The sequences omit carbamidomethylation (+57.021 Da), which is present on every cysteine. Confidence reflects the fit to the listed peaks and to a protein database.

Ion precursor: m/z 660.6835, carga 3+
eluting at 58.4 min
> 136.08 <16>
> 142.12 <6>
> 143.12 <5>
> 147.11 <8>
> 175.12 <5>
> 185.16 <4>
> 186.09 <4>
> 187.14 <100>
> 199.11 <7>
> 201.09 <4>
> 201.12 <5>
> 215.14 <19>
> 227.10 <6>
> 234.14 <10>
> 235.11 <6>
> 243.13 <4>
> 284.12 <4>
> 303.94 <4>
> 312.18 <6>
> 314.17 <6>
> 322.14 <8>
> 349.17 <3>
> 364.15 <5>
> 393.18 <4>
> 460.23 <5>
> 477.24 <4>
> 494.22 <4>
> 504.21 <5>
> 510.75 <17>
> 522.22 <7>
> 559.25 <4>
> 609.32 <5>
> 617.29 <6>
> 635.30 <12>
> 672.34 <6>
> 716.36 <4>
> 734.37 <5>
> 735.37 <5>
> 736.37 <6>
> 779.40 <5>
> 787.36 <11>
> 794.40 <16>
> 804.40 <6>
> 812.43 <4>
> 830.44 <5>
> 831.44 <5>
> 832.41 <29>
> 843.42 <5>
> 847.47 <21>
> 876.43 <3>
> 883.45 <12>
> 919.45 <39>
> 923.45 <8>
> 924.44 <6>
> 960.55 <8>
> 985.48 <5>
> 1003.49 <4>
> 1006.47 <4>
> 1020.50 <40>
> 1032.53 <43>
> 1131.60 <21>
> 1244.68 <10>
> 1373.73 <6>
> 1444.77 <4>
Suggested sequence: TISAYAELVISPSERTDK
Conf.: 99%
Alternative assignments: none close
Calculated monoisotopic mass: 1979.0211 Da | Precursor mass error: +3.8 ppm | Intensity explained: 54% | Backbone bonds with an ion: 9 of 17 | Taxon: Mus musculus | Order not shown by the fragments: T1-I2, S3-Y5, P12-D17
Fragment assignments:
- 136.08: Y immonium
- 147.11: y1
- 187.14: a2
- 201.09: int. AE
- 201.12: int. IS
- 215.14: b2
- 235.11: int. AY
- 243.13: int. EL
- 314.17: int. AEL
- 322.14: int. SAY
- 364.15: int. YAE
- 393.18: int. SAYA
- 460.23: y8++
- 477.24: int. YAEL
- 832.41: y7
- 883.45: y16++
- 919.45: y8
- 1032.53: y9
- 1131.60: y10
- 1244.68: y11
- 1373.73: y12
- 1444.77: y13
Another precursor seems to contribute: YKVLNASAIPEGQFIDSK, 3+, precursor 660.69. Ions: y2 234.14, y3 349.17, y5 609.32, y7 794.40, b8 847.47, y8 923.45, b9 960.55, y9 1020.50

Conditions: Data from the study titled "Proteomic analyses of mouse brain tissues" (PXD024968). Derived from Mus musculus. Digestion was done with trypsin. Spectra were recorded on Q Exactive HF using HCD fragmentation.